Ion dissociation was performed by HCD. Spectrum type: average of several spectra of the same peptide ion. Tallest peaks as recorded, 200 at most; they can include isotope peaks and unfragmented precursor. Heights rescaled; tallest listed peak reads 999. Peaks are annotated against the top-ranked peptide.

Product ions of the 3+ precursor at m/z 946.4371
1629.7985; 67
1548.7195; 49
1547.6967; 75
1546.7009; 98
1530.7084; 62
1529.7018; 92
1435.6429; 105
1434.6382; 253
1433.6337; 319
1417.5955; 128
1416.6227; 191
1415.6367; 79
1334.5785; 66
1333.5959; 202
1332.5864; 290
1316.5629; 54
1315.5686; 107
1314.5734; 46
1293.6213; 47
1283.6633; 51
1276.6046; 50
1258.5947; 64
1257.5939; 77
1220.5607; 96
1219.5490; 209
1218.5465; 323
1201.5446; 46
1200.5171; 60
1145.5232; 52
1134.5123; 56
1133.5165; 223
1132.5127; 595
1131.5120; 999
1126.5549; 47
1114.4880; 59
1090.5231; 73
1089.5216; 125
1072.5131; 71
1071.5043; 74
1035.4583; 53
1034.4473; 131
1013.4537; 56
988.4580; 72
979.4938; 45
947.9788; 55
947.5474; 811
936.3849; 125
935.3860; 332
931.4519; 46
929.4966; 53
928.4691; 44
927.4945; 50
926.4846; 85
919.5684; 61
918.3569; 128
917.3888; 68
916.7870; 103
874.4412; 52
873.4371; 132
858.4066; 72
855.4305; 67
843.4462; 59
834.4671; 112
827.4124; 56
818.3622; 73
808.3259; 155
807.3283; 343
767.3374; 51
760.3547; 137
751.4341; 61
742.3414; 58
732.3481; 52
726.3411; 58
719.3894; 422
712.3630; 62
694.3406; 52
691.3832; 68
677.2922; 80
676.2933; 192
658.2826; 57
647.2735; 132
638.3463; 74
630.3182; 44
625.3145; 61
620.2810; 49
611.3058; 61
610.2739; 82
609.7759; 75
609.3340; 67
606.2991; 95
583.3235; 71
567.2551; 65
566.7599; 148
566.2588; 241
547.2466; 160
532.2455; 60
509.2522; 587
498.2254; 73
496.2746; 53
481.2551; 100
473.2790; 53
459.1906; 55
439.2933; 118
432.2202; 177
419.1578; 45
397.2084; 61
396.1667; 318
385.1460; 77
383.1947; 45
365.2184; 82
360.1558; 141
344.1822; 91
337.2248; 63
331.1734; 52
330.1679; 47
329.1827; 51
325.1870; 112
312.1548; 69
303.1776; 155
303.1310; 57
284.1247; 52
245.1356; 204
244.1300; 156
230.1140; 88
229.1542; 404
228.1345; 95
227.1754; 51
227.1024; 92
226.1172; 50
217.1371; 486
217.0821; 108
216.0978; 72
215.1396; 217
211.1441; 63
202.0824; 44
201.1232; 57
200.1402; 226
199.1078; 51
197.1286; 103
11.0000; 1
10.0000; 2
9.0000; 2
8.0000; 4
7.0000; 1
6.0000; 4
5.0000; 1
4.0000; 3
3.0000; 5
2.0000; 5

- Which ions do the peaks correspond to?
  197.1286 = int. PV, 200.1402 = int. VQ-28, 202.0824 = int. NS, 215.1396 = int. LT, 216.0978 = int. TN, 217.0821 = int. DT, 217.1371 = a2, 227.1754 = int. LL, 228.1345 = int. VQ, 245.1356 = b2, 303.1310 = int. TNS, 303.1776 = y2, 312.1548 = int. LDT-18, 325.1870 = int. PVQ, 329.1827 = int. LTN, 330.1679 = int. LDT, 360.1558 = b3, 419.1578 = int. DTW[+15.9949], 432.2202 = y3, 459.1906 = y7-18(2+), 532.2455 = b5, 547.2466 = y4, 566.2588 = y9(2+), 566.7599 = y9(2+) iso1, 567.2551 = y9(2+) iso2, 609.7759 = y10(2+), 610.2739 = y10(2+) iso1, 647.2735 = b6, 658.2826 = y5-18, 676.2933 = y5, 677.2922 = y5 iso1, 742.3414 = b7-18, 760.3547 = b7, 807.3283 = y6, 808.3259 = y6 iso1, 855.4305 = b8-18, 873.4371 = b8, 874.4412 = b8 iso1, 917.3888 = y7-18, 918.3569 = y7-17, 935.3860 = y7, 936.3849 = y7 iso1, 988.4580 = b9, 1034.4473 = y8, 1035.4583 = y8 iso1, 1071.5043 = b10-18, 1072.5131 = b10-18 iso1, 1089.5216 = b10, 1090.5231 = b10 iso1, 1114.4880 = y9-17, 1131.5120 = y9, 1132.5127 = y9 iso1, 1133.5165 = y9 iso2, 1134.5123 = y9 iso3, 1200.5171 = y10-18, 1218.5465 = y10, 1219.5490 = y10 iso1, 1220.5607 = y10 iso2, 1314.5734 = y11-18, 1315.5686 = y11-17, 1316.5629 = y11-17 iso1, 1332.5864 = y11, 1333.5959 = y11 iso1, 1334.5785 = y11 iso2, 1415.6367 = y12-18, 1416.6227 = y12-17, 1433.6337 = y12, 1434.6382 = y12 iso1, 1435.6429 = y12 iso2, 1529.7018 = y13-17, 1530.7084 = y13-17 iso1, 1546.7009 = y13, 1547.6967 = y13 iso1, 1548.7195 = y13 iso2

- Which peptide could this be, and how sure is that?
  MLDTADLLDTW[+15.9949]LTNSPVQMEDEQR
P(correct): 99%

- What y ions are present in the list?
  y2, y3, y4, y5, y6, y7, y8, y9, y10, y11, y12 and y13.

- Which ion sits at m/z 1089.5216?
  Peak at m/z 1089.5216, assigned b10: the first 10 residues (MLDTADLLDT), charge 1+.